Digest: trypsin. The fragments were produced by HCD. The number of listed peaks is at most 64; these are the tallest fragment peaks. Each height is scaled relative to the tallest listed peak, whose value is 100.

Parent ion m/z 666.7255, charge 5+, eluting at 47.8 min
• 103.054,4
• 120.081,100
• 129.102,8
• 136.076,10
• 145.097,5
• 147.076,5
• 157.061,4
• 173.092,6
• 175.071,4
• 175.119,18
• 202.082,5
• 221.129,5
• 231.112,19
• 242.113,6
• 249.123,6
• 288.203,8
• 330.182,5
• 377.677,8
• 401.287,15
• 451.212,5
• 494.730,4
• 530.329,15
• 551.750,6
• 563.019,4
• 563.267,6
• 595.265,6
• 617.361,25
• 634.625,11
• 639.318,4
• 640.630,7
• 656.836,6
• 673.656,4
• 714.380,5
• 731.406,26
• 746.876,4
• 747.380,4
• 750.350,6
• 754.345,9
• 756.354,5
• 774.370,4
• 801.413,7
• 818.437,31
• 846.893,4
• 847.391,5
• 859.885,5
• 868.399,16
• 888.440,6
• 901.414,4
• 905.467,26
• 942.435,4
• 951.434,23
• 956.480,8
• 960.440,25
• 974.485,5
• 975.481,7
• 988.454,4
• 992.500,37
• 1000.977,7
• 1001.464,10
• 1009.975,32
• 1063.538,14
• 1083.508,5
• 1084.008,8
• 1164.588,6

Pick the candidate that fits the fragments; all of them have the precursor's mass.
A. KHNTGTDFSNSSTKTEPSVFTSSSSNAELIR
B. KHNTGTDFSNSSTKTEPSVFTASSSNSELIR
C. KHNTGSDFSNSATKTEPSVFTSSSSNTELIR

It's B: KHNTGTDFSNSSTKTEPSVFTASSSNSELIR. Looking at matched b and y ions, we get 22 for A, 27 for B and 4 for C.

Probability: 99%
What each peak is:
| m/z | ion |
|---|---|
| 120.081 | F immonium |
| 145.097 | internal TA-CO |
| 147.076 | internal SS-CO |
| 157.061 | internal SS-H2O |
| 173.092 | internal TA |
| 175.071 | internal SS |
| 175.119 | y1+ |
| 202.082 | internal SN |
| 221.129 | internal FT-CO |
| 231.112 | internal FT-H2O |
| 249.123 | internal FT |
| 288.203 | y2+ |
| 377.677 | b7++ |
| 401.287 | y3+ |
| 451.212 | b8++ |
| 494.730 | b9++ |
| 530.329 | y4+ |
| 551.750 | b10++ |
| 595.265 | b11++ |
| 617.361 | y5+ |
| 639.318 | b6+ |
| 640.630 | b18+++ |
| 673.656 | b19+++ |
| 714.380 | y6-NH3+ |
| 731.406 | y6+ |
| 754.345 | b7+ |
| 756.354 | b21+++ |
| 801.413 | y7-NH3+ |
| 818.437 | y7+ |
| 859.885 | b16-NH3++ |
| 868.399 | b16++ |
| 888.440 | y8-NH3+ |
| 901.414 | b8+ |
| 905.467 | y8+ |
| 951.434 | b18-H2O++ |
| 960.440 | b18++ |
| 974.485 | y9-H2O+ |
| 975.481 | y9-NH3+ |
| 988.454 | b9+ |
| 992.500 | y9+ |
| 1000.977 | b19-H2O++ |
| 1001.464 | b19-NH3++ |
| 1009.975 | b19++ |
| 1063.538 | y10+ |
| 1083.508 | b20++ |
| 1084.008 | b20++ isotope |
| 1164.588 | y11+ |